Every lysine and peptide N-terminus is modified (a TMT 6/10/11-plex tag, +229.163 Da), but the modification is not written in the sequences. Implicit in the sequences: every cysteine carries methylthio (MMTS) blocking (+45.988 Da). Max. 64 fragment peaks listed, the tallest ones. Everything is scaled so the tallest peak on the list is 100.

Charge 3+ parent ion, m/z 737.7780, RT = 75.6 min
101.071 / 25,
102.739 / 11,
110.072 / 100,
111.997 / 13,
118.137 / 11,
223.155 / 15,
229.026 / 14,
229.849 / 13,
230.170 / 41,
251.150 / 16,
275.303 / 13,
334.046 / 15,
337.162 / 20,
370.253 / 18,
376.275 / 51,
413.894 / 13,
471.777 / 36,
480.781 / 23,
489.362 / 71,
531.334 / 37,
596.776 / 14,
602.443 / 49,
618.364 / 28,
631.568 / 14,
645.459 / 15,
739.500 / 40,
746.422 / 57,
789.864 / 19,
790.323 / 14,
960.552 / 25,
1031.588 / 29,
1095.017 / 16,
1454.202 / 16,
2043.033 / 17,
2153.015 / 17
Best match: TTVSQITAIEAQHLLK (confidence 0.99)
PTMs: only the fixed ones; Intensity explained: 67%; Bonds covered: 9 of 15; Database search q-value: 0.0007; Species: Oryctolagus cuniculus; Specificity: one end was not made by the enzyme
Peak identities: 101.07 = imm Q, 110.07 = imm H, 223.16 = int. HL-CO, 230.17 = whole tag, 251.15 = int. HL, 337.16 = int. AQH, 370.25 = y4 2+, 376.28 = y1, 489.36 = y2, 531.33 = b3, 602.44 = y3, 618.36 = b4, 739.50 = y4, 746.42 = b5, 960.55 = b7, 1031.59 = b8

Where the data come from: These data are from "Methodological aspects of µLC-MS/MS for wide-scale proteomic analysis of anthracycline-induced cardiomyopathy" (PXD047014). Sample source (organism): Oryctolagus cuniculus. Experimental condition: strain: New Zealand White; material: left ventricular myocardium; tmt channels: daunorubicin-treated and saline control, 3 animals each. The digesting enzyme was trypsin. The peptide ions were fragmented by HCD; the mass spectrometer was Q Exactive.